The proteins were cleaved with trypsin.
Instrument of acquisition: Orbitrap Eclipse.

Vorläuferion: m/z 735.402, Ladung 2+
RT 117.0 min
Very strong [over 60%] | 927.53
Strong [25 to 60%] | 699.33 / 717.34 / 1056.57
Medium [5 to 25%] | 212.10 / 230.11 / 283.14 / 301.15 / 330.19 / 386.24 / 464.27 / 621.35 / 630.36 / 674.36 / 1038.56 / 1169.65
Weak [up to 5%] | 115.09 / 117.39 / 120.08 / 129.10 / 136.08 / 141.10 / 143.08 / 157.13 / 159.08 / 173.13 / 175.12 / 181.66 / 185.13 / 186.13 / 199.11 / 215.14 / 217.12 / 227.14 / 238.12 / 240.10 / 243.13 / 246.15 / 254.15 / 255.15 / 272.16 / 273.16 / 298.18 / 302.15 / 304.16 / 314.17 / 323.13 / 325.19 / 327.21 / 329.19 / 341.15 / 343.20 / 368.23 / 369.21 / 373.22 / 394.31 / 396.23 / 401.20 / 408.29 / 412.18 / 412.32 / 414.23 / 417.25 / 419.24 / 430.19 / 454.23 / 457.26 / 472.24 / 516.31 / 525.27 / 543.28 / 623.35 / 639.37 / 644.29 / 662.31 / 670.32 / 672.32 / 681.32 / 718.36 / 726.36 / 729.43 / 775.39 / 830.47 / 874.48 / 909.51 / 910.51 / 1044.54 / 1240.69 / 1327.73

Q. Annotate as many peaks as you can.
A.
- 175.12: y1
- 304.16: y2
- 417.25: y3
- 516.31: y4
- 630.36: y5
- 729.43: y6
- 830.47: y7
- 927.53: y8
- 464.27: y8++
- 1056.57: y9
- 1169.65: y10
- 1240.69: y11
- 1327.73: y12
- 143.08: b2
- 230.11: b3
- 301.15: b4
- 414.23: b5
- 543.28: b6
- 910.51: y8-NH3
- 1038.56: y9-H2O
- 212.10: b3-H2O
- 283.14: b4-H2O
- 396.23: b5-H2O
- 525.27: b6-H2O
- 115.09: a2
- 273.16: a4
- 386.24: a5
- 157.13: internal AI-CO
- 159.08: internal AS
- 185.13: internal AI
- 199.11: internal PT
- 215.14: internal IE-CO
- 243.13: internal IE
- 254.15: internal SAI-H2O
- 272.16: internal SAI
- 298.18: internal PTV
- 314.17: internal AIE
- 343.20: internal ASAI
- 401.20: internal SAIE

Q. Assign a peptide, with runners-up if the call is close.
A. AASAIEPTVNVIER
Match confidence: 0.99

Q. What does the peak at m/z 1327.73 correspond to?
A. The peak at m/z 1327.73 is y12: the last 12 residues (SAIEPTVNVIER), charge 1+.

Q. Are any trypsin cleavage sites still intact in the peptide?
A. No site was missed.